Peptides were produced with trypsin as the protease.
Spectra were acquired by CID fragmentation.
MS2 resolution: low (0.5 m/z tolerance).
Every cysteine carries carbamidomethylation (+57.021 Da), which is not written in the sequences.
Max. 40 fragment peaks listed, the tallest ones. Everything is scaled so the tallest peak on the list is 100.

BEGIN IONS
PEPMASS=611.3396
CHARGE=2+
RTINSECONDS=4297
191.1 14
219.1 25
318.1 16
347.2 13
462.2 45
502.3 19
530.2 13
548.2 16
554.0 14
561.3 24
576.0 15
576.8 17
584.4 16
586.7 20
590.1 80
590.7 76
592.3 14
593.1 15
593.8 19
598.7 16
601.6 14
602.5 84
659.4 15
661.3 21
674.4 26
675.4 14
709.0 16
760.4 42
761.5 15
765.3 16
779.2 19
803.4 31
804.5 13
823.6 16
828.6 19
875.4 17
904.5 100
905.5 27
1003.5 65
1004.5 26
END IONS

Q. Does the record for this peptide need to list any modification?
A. No modifications to list.

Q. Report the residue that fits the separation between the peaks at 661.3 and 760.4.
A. For a gap of 99.1, the match is valine (V), with residue mass 99.1.

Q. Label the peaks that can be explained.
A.
347.2 y3+
462.2 y4+
561.3 y5+
674.4 y6+
803.4 y7+
904.5 y8+
1003.5 y9+
502.3 y9++
576.0 y10++
219.1 b2+
318.1 b3+
548.2 b5+
661.3 b6+
760.4 b7+
875.4 b8+
530.2 b5-H2O+
191.1 a2+
602.5 precursor-H2O++
675.4 y6+ isotope
761.5 b7+ isotope
804.5 y7+ isotope
905.5 y8+ isotope
1004.5 y9+ isotope

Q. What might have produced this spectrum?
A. AFVTELVDSLK [firm, 99%]

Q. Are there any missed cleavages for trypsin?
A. Missed sites: 0.

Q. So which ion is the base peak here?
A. The peak at m/z 904.5 comes from y8+, that is, the last 8 residues (TELVDSLK), charge 1+.

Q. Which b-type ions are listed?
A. b2, b3, b5, b6, b7 and b8.

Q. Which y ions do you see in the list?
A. y3, y4, y5, y6, y7, y8, y9 and y10.